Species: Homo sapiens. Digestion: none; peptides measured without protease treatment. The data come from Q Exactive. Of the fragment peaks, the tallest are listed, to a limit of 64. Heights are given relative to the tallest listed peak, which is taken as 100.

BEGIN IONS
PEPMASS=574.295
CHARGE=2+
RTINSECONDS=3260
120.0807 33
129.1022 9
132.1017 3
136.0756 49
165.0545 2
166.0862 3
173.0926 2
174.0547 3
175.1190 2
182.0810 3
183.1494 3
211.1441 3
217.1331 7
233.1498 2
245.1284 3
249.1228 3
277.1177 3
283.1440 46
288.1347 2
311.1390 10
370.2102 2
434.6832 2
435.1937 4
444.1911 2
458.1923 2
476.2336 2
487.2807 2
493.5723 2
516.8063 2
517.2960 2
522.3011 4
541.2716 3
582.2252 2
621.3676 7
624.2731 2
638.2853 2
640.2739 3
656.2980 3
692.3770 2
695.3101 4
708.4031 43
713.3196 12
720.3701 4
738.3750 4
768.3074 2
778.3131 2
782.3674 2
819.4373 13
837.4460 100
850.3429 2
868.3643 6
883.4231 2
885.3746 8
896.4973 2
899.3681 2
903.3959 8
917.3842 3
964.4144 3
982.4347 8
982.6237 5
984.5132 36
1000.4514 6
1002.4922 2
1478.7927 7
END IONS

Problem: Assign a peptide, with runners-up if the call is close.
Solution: YFESVRTFV
Estimated confidence: 99%

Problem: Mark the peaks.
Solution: 120.0807 is imm(F) | 136.0756 is imm(Y) | 249.1228 is internal-TF | 277.1177 is internal-FE | 283.1440 is a2 | 311.1390 is b2 | 522.3011 is y4 | 621.3676 is y5 | 708.4031 is y6 | 819.4373 is y7-H2O | 837.4460 is y7 | 883.4231 is b7 | 984.5132 is y8

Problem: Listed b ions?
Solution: b2 and b7.

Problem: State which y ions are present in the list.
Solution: y4, y5, y6, y7 and y8.

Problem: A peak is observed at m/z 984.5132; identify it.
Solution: That peak, m/z 984.5132, is y8: the last 8 residues (FESVRTFV), charge 1+.

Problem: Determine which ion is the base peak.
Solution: Ion: y7. m/z: 837.4460. Corresponds to the last 7 residues (ESVRTFV), charge 1+.